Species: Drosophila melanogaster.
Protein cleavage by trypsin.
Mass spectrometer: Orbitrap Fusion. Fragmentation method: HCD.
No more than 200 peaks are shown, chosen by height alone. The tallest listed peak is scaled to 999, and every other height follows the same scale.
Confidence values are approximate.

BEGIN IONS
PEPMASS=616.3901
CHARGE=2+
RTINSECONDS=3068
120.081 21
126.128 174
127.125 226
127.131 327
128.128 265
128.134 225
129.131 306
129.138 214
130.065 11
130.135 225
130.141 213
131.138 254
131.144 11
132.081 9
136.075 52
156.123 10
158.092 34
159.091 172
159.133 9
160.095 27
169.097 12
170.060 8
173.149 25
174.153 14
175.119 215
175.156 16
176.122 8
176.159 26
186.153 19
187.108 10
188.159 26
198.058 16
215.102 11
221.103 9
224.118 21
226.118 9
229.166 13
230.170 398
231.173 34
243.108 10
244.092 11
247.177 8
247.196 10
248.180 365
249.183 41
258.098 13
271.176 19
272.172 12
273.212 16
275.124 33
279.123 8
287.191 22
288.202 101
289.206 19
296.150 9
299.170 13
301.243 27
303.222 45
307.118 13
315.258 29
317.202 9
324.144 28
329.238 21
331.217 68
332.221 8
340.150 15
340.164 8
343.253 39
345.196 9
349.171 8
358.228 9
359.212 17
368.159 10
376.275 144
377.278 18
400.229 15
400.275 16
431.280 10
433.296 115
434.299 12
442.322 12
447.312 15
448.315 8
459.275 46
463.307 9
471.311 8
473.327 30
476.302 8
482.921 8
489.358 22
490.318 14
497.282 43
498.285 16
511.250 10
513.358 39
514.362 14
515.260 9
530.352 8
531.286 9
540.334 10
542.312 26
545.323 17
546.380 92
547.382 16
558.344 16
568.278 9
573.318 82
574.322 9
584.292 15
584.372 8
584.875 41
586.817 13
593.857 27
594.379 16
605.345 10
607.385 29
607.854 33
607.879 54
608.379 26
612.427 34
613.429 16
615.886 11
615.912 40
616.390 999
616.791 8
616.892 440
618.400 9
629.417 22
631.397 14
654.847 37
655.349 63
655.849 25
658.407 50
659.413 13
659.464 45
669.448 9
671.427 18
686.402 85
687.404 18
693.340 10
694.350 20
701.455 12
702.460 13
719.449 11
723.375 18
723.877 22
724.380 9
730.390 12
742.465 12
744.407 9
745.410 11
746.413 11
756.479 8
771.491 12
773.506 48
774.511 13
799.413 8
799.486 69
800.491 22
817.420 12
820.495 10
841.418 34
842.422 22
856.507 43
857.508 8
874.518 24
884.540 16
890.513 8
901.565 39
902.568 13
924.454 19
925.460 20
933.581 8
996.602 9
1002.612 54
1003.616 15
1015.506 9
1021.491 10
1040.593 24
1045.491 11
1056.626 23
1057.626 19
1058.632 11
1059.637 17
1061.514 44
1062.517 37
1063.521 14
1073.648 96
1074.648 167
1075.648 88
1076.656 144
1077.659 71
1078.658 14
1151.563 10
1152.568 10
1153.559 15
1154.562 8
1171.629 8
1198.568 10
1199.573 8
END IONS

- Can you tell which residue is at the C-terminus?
  Lysine, written K.

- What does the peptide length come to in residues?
  The peptide has 7 residues.

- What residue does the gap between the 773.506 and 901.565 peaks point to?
  Delta = 128.059; match: glutamine (Q) (residue mass 128.059).

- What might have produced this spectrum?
  [TMT6plex]-TQNLLGK[TMT6plex]
Estimated confidence: 99%

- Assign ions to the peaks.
  p^2 = 616.390, p^2 iso1 = 616.892, intact tag = 230.170, tag reporter = 127.131, tag reporter = 129.131, tag reporter = 128.128, tag reporter = 131.138, tag reporter = 127.125, tag reporter = 130.135, tag reporter = 128.134, tag reporter = 129.138, tag reporter = 130.141, tag reporter = 126.128, y1 = 376.275, y2 = 433.296, y3 = 546.380, b4 = 686.402, b3 = 573.318, b5 = 799.486, b1 = 331.217, p-NH3^2 = 607.879, a4 = 658.407, y5 = 773.506, b2 = 459.275, y4 = 659.464, a1 = 303.222, b6 = 856.507, y6 = 901.565, intact tag iso1 = 231.173, p-H2O^2 = 607.385, p-NH3^2 iso1 = 608.379, b5 iso1 = 800.491, b4 iso1 = 687.404, y1 iso1 = 377.278, a3 = 545.323, y6-NH3 = 884.540, y3 iso1 = 547.382, y5 iso1 = 774.511, a4 iso1 = 659.413, y6 iso1 = 902.568, y2 iso1 = 434.299, a5 = 771.491, tag reporter = 131.144, a2 = 431.280, b3 iso1 = 574.322, y5-NH3 = 756.479, b6 iso1 = 857.508, b1 iso1 = 332.221

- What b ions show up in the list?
  b1, b2, b3, b4, b5 and b6.

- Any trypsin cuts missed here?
  None present.

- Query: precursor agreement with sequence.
  Since the calculated m/z is 616.3924, the error works out to -3.7 ppm.